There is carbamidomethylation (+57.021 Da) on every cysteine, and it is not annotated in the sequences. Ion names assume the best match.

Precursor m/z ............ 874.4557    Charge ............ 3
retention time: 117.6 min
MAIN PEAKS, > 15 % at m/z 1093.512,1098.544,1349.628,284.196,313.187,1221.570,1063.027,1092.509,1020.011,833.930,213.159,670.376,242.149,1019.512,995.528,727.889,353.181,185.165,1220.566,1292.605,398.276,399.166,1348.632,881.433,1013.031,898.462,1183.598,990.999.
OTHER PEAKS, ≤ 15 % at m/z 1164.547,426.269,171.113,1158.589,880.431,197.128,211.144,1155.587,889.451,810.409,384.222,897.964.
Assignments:
y7	810.409
y11²⁺	670.376
y12²⁺ +D	727.889
y14²⁺ +PD	833.930
y15²⁺ +Q	897.964
y16²⁺ +W	990.999
y18²⁺ +SG	1063.027
y19²⁺ +A	1098.544
y21²⁺ +GI	1183.598
b4	313.187
b5 +I	426.269
y15-NH3²⁺	889.451
a5	398.276
int ALG	242.149
y15²⁺ isotope	898.462
Likeliest peptide: AALGIASGWQPDDFILRPENTPPR
ID confidence: highly likely, 90%
Modifications: none
Chemical formula: C118H181N33O35
Calculated mass: 2620.3398 Da
Precursor mass error: +2.1 ppm
Intensity explained: 37%
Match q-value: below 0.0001
From protein: Non-ribosomal peptide synthetase (SPO0847, Q5LV55)
Location: 868-891
Precursor neutral mass: 2620.345 Da
Likely co-fragmented peptide: LVALGAGAPDTWAEAFR, 2+, precursor 872.96. Ions: b2 213.159, b3 284.196, y7 880.431, y9 1092.509, y11 1220.566, y13 1348.632

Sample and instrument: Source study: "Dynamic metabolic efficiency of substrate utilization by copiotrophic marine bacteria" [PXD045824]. Organisms in this study: Alteromonas macleodii and Ruegeria pomeroyi DSS-3. Sample details: strain: DSS-3; material: cells; medium: glucose + acetate. Enzyme: trypsin. Data were collected on Orbitrap Fusion.